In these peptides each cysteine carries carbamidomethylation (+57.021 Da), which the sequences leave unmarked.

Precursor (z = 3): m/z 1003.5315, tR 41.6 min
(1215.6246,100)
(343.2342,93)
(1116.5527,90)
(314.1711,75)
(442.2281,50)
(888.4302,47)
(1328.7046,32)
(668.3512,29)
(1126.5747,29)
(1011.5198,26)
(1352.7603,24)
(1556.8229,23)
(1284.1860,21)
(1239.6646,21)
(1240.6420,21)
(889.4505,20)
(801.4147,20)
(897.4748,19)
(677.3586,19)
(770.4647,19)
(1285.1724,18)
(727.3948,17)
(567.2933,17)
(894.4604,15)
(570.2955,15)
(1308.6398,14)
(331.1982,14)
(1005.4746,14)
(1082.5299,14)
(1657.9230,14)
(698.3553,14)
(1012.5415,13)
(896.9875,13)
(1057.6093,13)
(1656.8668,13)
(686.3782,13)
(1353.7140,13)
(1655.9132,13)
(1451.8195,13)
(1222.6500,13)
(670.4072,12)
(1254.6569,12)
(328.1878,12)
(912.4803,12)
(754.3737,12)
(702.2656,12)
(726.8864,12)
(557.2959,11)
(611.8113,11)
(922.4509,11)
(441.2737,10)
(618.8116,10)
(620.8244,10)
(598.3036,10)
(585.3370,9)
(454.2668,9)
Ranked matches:
1. DVVQPAGSSVAAGTLVDLIVLDSDTNQPVK	99%
Chemical formula: C130H218N34O47
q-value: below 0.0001
Order not fixed by the main ion series: D1-V3, P5-S8, S9-A11, G13-L15, D17-L18, L21-D22, N26-Q27, P28-K30
Peak annotations: 1215.6246 (y11), 343.2342 (y3), 1116.5527 (y10), 314.1711 (b3), 442.2281 (b4), 888.4302 (y8), 1328.7046 (y12), 1011.5198 (b11), 1556.8229 (y14), 1284.1860 (y26++), 801.4147 (y7), 1082.5299 (b12), 686.3782 (y6), 1353.7140 (b15), 1655.9132 (y15), 328.1878 (internal-LVD), 754.3737 (b8), 922.4509 (b10-H2O), 441.2737 (internal-LVDL), 585.3370 (y5), 454.2668 (y4-NH3)

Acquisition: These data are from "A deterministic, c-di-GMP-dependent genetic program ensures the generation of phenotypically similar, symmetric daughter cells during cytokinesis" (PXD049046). In terms of species, the sample is from Myxococcus xanthus. The sample: material: cells; treatment: biotin 100 µM and cephalexin 35 µg/ml; time: 4 h; medium: 1% CTT liquid medium; extract: streptavidin enrichment of biotinylated proteins, on-bead tryptic digest. Proteins were proteolysed with trypsin. The instrument in this experiment was Orbitrap Exploris 480; ions were fragmented by HCD.